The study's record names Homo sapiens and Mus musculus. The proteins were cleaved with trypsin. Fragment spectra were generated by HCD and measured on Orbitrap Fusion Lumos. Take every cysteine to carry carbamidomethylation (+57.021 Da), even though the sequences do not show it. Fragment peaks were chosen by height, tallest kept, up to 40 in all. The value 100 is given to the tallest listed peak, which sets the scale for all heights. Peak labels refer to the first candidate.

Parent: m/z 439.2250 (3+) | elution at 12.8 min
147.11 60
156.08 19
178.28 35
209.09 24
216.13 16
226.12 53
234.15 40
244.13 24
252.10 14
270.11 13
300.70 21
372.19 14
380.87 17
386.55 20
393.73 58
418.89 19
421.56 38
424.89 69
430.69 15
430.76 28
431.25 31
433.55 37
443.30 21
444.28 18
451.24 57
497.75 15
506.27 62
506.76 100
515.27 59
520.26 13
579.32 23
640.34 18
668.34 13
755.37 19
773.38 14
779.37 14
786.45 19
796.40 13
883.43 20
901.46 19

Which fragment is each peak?
- y1 +K, 147.11
- y2 +S, 234.15
- y4 +PL, 444.28
- y5^2 +R, 300.70
- y7 +AD, 786.45
- y7^2, 393.73
- y8^2 +D, 451.24
- y9^2 +Q, 515.27
- y10^2 +K, 579.32
- y10^3, 386.55
- y2-H2O, 216.13
- y9-H2O^2, 506.27
- y9-NH3^2, 506.76
- b2-NH3, 270.11
- p-NH3^3, 433.55
- int KQD, 372.19

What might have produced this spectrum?
(carb)-DKQDADRPLSK, probability 85%; alternatively anything else, probability 15%